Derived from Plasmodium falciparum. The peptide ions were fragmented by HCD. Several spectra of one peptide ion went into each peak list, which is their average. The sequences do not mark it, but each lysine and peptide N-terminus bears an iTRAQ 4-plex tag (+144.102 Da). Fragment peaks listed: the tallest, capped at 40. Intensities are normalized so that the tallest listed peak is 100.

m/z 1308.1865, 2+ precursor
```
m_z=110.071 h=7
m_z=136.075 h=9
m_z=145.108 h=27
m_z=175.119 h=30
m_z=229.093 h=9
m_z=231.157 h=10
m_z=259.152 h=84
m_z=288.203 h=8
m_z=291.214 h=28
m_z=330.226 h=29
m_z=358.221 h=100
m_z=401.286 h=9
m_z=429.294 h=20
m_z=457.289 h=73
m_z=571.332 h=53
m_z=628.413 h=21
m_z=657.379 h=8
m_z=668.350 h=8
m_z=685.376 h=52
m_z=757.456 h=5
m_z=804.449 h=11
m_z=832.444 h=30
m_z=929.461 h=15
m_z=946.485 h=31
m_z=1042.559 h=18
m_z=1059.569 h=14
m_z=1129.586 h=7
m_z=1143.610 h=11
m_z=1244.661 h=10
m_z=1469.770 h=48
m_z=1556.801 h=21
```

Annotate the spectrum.
intact tag = 145.11; y1 = 175.12; NN internal = 229.09; a1 = 231.16; b1 = 259.15; y2 = 288.20; a2 = 330.23; b2 = 358.22; y3 = 401.29; a3 = 429.29; b3 = 457.29; b4 = 571.33; y5 = 628.41; a5 = 657.38; b5-NH3 = 668.35; b5 = 685.38; y6 = 757.46; a6 = 804.45; b6 = 832.44; b7-NH3 = 929.46; b7 = 946.49; y9 = 1042.56; b8 = 1059.57; y20^2 = 1129.59; y10 = 1143.61; y11 = 1244.66; y13 = 1469.77; y14 = 1556.80

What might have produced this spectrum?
{"NVVNNFNLSPQTTGNNENLLLR": 0.99}

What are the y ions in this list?
y1, y2, y3, y5, y6, y9, y10, y11, y13, y14 and y20.

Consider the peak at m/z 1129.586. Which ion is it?
At m/z 1129.586: y20^2, corresponding to the last 20 residues (VNNFNLSPQTTGNNENLLLR), charge 2+.